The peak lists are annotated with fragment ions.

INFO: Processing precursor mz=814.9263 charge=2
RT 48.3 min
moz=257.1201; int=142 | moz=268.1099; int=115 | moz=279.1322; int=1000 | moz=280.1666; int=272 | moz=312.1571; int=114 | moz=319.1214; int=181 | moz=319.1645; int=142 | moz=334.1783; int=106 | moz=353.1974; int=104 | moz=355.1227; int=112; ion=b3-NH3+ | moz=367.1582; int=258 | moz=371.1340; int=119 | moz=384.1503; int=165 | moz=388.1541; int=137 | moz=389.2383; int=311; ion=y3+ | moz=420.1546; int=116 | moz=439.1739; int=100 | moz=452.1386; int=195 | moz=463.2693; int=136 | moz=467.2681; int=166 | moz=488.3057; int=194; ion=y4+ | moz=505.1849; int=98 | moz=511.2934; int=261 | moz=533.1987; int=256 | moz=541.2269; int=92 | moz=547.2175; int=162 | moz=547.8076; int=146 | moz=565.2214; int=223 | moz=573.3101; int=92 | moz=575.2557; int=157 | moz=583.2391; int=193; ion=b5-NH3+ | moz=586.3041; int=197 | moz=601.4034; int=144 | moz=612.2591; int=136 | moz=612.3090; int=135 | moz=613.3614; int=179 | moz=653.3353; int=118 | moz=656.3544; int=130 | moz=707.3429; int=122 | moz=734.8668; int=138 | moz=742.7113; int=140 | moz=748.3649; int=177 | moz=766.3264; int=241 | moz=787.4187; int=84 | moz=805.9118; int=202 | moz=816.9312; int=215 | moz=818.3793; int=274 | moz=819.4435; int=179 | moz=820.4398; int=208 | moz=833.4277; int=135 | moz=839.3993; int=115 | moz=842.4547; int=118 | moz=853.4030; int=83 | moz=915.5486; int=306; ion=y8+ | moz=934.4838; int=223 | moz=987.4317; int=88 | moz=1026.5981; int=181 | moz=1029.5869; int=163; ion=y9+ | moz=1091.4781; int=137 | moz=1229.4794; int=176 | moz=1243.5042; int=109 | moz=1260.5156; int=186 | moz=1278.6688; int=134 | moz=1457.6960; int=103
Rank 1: QNEDLNSNLLVEIK
Probability: 90%
Molecular formula: C69H117N19O26
Precursor mass error: -2.3 ppm
Bonds covered: 4 of 13
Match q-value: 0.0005
Observed mass: 1627.838 Da
Order not fixed by the main ion series: Q1-L5, S7-L10, E12-K14

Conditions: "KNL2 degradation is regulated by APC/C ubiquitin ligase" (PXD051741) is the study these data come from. This sample is of Arabidopsis thaliana origin. Experimental condition: extract: IgG bead affinity purification, in-gel tryptic digest. The digesting enzyme was trypsin. MS/MS acquired on maXis.